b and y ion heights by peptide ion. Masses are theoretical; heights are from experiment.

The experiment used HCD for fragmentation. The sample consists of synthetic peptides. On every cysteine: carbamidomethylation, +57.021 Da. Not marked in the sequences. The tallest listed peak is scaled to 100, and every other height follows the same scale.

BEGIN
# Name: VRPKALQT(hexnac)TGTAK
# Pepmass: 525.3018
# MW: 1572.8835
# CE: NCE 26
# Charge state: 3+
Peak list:
(147.113 54) y(1)
(218.150 19) y(2)
(256.177 84) b(2)
(276.684 9) b(5)^2+
(333.227 60) b(6)^2+
(376.219 20) y(4)
(397.256 18) b(7)^2+
(477.267 18) y(5)
(481.325 17) b(4)
(552.362 47) b(5)
(659.864 15) y(11)^2+
(665.446 39) b(6)
(781.394 100) y(6)
(793.504 11) b(7)
(909.452 42) y(7)
END

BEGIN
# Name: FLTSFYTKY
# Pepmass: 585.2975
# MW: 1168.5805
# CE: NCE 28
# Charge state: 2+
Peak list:
(182.081 20) y(1)
(261.160 42) b(2)
(310.176 14) y(2)
(361.181 1) y(5)^2+
(362.207 7) b(3)
(411.224 12) y(3)
(455.221 2) y(7)^2+
(494.761 2) b(8)^2+
(511.763 1) y(8)^2+
(574.287 13) y(4)
(596.308 1) b(5)
(721.356 12) y(5)
(808.388 22) y(6)
(860.419 2) b(7)
(909.435 100) y(7)
(988.514 3) b(8)
(1022.519 10) y(8)
END

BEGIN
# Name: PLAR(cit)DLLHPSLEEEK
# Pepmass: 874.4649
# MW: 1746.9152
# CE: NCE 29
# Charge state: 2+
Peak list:
(147.113 5) y(1)
(211.144 20) b(2)
(276.155 18) y(2)
(282.181 19) b(3)
(405.198 6) y(3)
(439.266 3) b(4)
(534.241 3) y(4)
(554.293 3) b(5)
(647.325 4) y(5)
(734.357 5) y(6)
(769.396 24) y(13)^2+
(801.412 3) b(14)^2+
(831.409 100) y(7)
(917.520 24) b(8)
(968.468 40) y(8)
(1081.552 17) y(9)
(1194.636 21) y(10)
(1309.663 55) y(11)
END

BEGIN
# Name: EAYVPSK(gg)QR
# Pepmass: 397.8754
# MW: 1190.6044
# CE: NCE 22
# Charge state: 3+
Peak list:
(201.087 1) b(2)
(303.178 3) y(2)
(316.677 2) y(4)^2+
(364.150 1) b(3)
(365.204 100) y(5)^2+
(414.738 5) y(6)^2+
(545.315 3) y(3)
(632.347 5) y(4)
(729.400 4) y(5)
END

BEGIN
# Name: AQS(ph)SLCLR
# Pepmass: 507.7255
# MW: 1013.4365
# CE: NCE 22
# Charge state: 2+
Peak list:
(175.119 16) y(1)
(200.103 60) b(2)
(288.203 9) y(2)
(367.101 9) b(3)
(448.234 33) y(3)
(472.207 22) y(7)^2+
(561.318 17) y(4)
(567.217 2) b(5)
(648.350 34) y(5)
(727.248 3) b(6)
(815.348 100) y(6)
END

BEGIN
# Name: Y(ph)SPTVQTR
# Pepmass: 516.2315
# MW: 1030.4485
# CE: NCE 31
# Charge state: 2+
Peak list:
(175.119 3) y(1)
(276.167 6) y(2)
(331.069 5) b(2)
(351.201 100) y(6)^2+
(394.717 4) y(7)^2+
(404.225 23) y(3)
(503.294 27) y(4)
(529.169 2) b(4)
(604.341 27) y(5)
(701.394 58) y(6)
(788.426 3) y(7)
END

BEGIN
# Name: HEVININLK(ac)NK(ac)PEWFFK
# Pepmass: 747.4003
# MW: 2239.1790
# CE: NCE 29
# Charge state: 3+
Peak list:
(147.113 13) y(1)
(240.134 7) b(4)^2+
(267.109 16) b(2)
(297.156 2) b(5)^2+
(353.698 2) b(6)^2+
(366.177 19) b(3)
(410.719 3) b(7)^2+
(467.261 5) b(8)^2+
(479.261 23) b(4)
(512.269 43) y(7)^2+
(569.290 6) y(8)^2+
(593.304 49) b(5)
(609.336 2) b(10)^2+
(706.388 49) b(6)
(820.431 52) b(7)
(933.515 54) b(8)
(1023.530 100) y(7)
(1103.621 17) b(9)
(1137.573 54) y(8)
(1217.664 17) b(10)
(1307.678 12) y(9)
(1420.762 3) y(10)
END

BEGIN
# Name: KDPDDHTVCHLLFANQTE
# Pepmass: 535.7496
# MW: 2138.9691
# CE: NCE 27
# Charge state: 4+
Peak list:
(148.060 100) y(1)
(244.129 8) b(2)
(249.108 49) y(2)
(354.651 7) b(6)^2+
(402.505 9) b(10)^3+
(405.175 5) b(7)^2+
(440.200 21) b(11)^3+
(456.209 11) b(4)
(477.894 28) b(12)^3+
(526.917 36) b(13)^3+
(534.724 4) b(9)^2+
(550.596 41) b(14)^3+
(571.236 5) b(5)
(588.611 63) b(15)^3+
(603.254 19) b(10)^2+
(631.297 22) b(16)^3+
(659.796 18) b(11)^2+
(664.979 6) b(17)^3+
(716.338 31) b(12)^2+
(716.848 25) y(12)^2+
(789.872 22) b(13)^2+
(825.391 30) b(14)^2+
(882.412 23) b(15)^2+
(946.441 7) b(16)^2+
END